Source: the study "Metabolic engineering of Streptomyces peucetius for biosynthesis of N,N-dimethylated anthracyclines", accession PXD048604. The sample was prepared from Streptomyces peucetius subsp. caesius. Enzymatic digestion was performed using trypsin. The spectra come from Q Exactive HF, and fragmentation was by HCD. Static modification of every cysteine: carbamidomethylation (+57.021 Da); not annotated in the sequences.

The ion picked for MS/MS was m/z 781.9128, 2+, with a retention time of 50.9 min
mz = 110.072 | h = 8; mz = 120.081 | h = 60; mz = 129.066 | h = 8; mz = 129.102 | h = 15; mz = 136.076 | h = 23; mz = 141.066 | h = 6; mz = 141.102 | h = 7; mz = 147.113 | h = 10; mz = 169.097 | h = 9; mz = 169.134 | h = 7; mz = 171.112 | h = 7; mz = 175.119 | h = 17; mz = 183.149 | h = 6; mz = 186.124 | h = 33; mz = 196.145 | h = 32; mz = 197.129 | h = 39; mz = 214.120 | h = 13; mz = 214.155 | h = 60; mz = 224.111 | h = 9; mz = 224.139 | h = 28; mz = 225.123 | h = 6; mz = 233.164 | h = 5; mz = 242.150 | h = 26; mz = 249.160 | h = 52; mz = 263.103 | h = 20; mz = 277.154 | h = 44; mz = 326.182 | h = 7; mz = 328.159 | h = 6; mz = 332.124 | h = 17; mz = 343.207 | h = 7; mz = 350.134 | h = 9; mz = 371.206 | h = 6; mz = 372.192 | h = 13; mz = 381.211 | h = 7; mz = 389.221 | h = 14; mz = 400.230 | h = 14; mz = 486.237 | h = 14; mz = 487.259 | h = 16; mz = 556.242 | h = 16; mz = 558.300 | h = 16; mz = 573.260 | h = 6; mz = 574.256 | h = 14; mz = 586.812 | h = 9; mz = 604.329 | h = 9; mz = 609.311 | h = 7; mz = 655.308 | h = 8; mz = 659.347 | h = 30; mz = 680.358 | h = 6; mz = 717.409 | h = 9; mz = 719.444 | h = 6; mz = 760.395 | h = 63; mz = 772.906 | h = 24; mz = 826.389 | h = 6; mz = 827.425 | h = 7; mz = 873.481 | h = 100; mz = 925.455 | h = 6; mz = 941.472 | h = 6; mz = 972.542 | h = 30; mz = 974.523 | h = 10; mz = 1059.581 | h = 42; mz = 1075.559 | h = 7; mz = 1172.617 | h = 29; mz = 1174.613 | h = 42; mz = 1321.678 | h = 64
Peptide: QLFDSVLTTASGPAR - 0.99
Modified residues: none | Formula: C68H111N19O23 | Share of listed intensity explained: 62% | Bonds covered: 12 of 14 | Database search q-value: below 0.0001
Explained peaks:
y1: 175.119
y3: 343.207
y4: 400.230
y5: 487.259
y6: 558.300
y7: 659.347
y8: 760.395
y9: 873.481
y10: 972.542
y11: 1059.581
y12: 1174.613
y13: 1321.678
b2: 242.150
b3: 389.221
y3-NH3: 326.182
b2-H2O: 224.139
b2-NH3: 225.123
b3-H2O: 371.206
b3-NH3: 372.192
b4-H2O: 486.237
b5-H2O: 573.260
b5-NH3: 574.256
a2: 214.155
precursor-H2O(2+): 772.906
PA-CO internal: 141.102
PA internal: 169.097
FD internal: 263.103
FDS-H2O internal: 332.124
FDS internal: 350.134
immonium F: 120.081
Looks chimeric with: LYIPTEQLEQVTK (2+), giving y1 147.113, b2 277.154, y5 604.329, y6 717.409, y8 974.523, y9 1075.559, y10 1172.617